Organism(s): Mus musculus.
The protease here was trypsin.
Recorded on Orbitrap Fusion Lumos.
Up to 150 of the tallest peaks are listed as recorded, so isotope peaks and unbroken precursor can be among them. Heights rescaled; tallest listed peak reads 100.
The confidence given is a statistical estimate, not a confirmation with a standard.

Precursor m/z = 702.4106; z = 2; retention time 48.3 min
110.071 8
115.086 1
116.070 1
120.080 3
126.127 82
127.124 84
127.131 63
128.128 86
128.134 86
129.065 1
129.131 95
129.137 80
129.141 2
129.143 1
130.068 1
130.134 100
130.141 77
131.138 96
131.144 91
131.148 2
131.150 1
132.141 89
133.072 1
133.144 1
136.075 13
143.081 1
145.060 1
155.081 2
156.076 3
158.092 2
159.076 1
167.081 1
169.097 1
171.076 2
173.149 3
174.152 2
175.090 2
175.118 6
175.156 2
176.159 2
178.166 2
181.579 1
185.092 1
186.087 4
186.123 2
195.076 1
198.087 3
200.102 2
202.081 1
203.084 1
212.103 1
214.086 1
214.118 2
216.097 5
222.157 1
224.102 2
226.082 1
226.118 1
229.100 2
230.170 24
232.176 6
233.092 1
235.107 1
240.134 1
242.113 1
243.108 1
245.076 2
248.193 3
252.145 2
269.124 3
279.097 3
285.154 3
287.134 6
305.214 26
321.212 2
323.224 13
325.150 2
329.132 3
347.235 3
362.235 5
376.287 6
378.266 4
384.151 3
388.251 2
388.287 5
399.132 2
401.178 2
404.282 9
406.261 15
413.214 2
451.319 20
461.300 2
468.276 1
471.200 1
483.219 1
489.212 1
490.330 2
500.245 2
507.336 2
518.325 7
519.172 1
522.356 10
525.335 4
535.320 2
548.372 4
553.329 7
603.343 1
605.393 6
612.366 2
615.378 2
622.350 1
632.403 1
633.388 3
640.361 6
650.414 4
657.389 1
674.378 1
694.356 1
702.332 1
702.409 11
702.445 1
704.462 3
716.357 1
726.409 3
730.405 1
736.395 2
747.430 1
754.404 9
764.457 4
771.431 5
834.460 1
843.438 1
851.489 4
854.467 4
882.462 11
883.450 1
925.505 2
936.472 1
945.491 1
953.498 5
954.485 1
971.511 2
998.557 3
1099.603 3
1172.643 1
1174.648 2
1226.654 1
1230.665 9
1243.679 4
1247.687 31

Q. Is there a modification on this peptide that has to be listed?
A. Yes, record a TMTpro tag on the N-terminus and a TMTpro tag on K7.

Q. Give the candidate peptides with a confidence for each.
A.
1) (+304.21)-TFSNQAK(+304.21) [confident]

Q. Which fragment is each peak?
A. 120.080 imm(F), 126.127 reporter ion, 127.124 reporter ion, 127.131 reporter ion, 128.128 reporter ion, 128.134 reporter ion, 129.131 reporter ion, 129.137 reporter ion, 129.141 reporter ion, 129.143 reporter ion, 130.134 reporter ion, 130.141 reporter ion, 131.138 reporter ion, 131.144 reporter ion, 131.148 reporter ion, 131.150 reporter ion, 132.141 reporter ion, 133.144 reporter ion, 305.214 cleaved tag, 378.266 a1, 401.178 int SNQA, 406.261 b1, 451.319 y1, 522.356 y2, 525.335 a2, 535.320 b2-H2O, 553.329 b2, 612.366 a3, 622.350 b3-H2O, 632.403 y3-H2O, 633.388 y3-NH3, 640.361 b3, 650.414 y3, 702.409 prec++, 726.409 a4, 736.395 b4-H2O, 747.430 y4-NH3, 754.404 b4, 764.457 y4, 834.460 y5-NH3, 851.489 y5, 854.467 a5, 882.462 b5, 925.505 a6, 936.472 b6-NH3, 953.498 b6, 998.557 y6

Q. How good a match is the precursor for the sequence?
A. The deviation from the calculated m/z of 702.4106 is +0.1 ppm.

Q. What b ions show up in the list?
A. b1, b2, b3, b4, b5 and b6.

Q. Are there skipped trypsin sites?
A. No, none.

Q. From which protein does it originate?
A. Nuclear pore complex protein Nup214 (Nup214, Q80U93), residues 127 to 133.